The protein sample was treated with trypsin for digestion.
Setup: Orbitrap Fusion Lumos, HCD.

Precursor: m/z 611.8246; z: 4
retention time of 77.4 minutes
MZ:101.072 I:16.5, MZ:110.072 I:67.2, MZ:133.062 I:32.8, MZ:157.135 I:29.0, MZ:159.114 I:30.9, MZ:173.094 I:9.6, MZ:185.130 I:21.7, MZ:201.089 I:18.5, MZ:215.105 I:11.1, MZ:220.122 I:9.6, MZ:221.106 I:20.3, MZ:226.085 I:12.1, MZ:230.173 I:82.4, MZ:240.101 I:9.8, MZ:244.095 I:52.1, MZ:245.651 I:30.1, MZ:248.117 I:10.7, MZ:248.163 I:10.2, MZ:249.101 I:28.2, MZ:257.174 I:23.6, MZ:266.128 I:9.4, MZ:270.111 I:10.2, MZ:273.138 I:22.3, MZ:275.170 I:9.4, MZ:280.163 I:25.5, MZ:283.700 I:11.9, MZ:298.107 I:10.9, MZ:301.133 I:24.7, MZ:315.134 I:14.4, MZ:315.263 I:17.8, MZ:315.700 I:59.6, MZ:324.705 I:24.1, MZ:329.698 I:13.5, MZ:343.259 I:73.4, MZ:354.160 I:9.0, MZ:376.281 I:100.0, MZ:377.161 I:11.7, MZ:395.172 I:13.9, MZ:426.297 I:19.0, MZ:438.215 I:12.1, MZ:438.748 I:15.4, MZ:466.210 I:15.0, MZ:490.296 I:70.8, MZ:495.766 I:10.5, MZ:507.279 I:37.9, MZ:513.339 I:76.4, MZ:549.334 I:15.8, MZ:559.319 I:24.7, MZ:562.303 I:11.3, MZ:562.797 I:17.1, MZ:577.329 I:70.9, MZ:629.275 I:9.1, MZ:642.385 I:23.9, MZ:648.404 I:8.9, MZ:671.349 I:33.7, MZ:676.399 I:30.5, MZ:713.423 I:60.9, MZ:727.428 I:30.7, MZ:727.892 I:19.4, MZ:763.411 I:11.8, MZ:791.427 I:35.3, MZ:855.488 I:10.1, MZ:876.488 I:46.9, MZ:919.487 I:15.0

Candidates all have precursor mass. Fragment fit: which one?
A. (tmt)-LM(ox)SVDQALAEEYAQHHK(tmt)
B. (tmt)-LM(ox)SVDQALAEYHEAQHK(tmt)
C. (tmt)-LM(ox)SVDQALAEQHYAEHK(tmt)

C
Looking at matched b and y ions, we get 12 for A, 12 for B and 17 for C.

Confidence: near certain, 99%
Interpreted peaks: 101.072: Q immonium | 110.072: H immonium | 157.135: AL-CO internal | 173.094: AE-CO internal | 185.130: AL internal | 201.089: AE internal | 215.105: VD internal | 230.173: whole tag | 244.095: DQ internal | 257.174: y2^2 | 266.128: QH internal | 273.138: HY-CO internal | 301.133: HY internal | 315.134: DQA internal | 315.263: a1 | 343.259: b1 | 376.281: y1 | 377.161: EQH-H2O internal | 395.172: EQH internal | 426.297: b2-CH4SO | 438.748: y5^2 | 466.210: AEQH internal | 490.296: b2 | 507.279: y6^2 | 513.339: y2 | 549.334: a3 | 559.319: b3-H2O | 562.303: y7-H2O^2 | 562.797: y7-NH3^2 | 577.329: b3 | 642.385: y3 | 648.404: a4 | 671.349: y9^2 | 676.399: b4 | 713.423: y4 | 727.428: b5-CH4SO | 727.892: y10^2 | 763.411: y11^2 | 791.427: b5 | 855.488: b6-CH4SO | 876.488: y5 | 919.487: b6